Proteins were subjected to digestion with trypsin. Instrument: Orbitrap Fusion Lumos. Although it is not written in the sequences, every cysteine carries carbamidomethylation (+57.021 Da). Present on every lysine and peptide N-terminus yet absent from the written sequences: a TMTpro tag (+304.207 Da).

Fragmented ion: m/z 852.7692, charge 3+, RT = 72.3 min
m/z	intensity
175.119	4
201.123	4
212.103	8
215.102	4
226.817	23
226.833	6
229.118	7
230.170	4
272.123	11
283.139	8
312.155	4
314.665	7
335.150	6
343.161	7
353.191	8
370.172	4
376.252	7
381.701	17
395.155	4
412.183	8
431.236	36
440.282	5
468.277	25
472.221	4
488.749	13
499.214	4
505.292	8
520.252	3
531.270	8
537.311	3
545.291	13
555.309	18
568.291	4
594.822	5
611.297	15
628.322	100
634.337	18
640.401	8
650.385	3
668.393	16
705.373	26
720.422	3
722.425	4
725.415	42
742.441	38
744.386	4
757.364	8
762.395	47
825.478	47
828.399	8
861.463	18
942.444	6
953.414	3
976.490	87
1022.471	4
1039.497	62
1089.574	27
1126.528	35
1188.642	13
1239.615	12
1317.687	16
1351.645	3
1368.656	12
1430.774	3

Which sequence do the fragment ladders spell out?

Converting the precursor at m/z 852.7692 (3+) to neutral mass gives 2555.286 Da.

y-ion ladder, read starting at the C-terminus, from H2O plus a proton (19.018):
y1 175.119: +156.101 = R
y2 335.150: +160.031 = C(+57.02)
y4 531.270: +196.120 = a gap consistent with P + V
y5 628.322: +97.052 = P
y6 757.364: +129.042 = E
y7 828.399: +71.035 = A
y8 942.444: +114.045 = N
y9 1039.497: +97.053 = P
y10 1126.528: +87.031 = S
y11 1239.615: +113.087 = L/I
y12 1368.656: +129.041 = E
From the final y ion to the full peptide (MH+): 1187.64 = an unassigned stretch

b-ion series, N-terminus onward, starting at 1.007 (a proton):
b1 376.252: +375.245 = A with the terminal +304.21
b2 505.292: +129.040 = E
b3 634.337: +129.045 = E
b4 705.373: +71.036 = A
b5 762.395: +57.022 = G
b6 861.463: +99.068 = V
b7 976.490: +115.027 = D
b8 1089.574: +113.084 = L/I
b9 1188.642: +99.068 = V
b10 1317.687: +129.045 = E
b11 1430.774: +113.087 = L/I

Sequence with mass gaps: AEEAGVDLVELSPNAEP{196.120}CR. L = Leu or Ile.

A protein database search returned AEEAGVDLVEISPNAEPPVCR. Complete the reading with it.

Gap 196.120 -> PV (196.121)
Whole peptide: calculated 2555.286 Da, measured 2555.286.

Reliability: 99%
Peak annotations: 175.119 y1 | 335.150 y2 | 531.270 y4 | 628.322 y5 | 314.665 y5²⁺ | 757.364 y6 | 828.399 y7 | 942.444 y8 | 1039.497 y9 | 520.252 y9²⁺ | 1126.528 y10 | 1239.615 y11 | 1368.656 y12 | 376.252 b1 | 505.292 b2 | 634.337 b3 | 705.373 b4 | 762.395 b5 | 861.463 b6 | 976.490 b7 | 1089.574 b8 | 1188.642 b9 | 1317.687 b10 | 1430.774 b11 | 611.297 y5-NH3 | 1022.471 y9-NH3 | 744.386 b5-H2O | 201.123 int. IS | 212.103 int. PN | 215.102 int. VD | 229.118 int. DL | 272.123 int. GVD | 283.139 int. PNA | 343.161 int. AGVD | 370.172 int. SPNA | 412.183 int. PNAE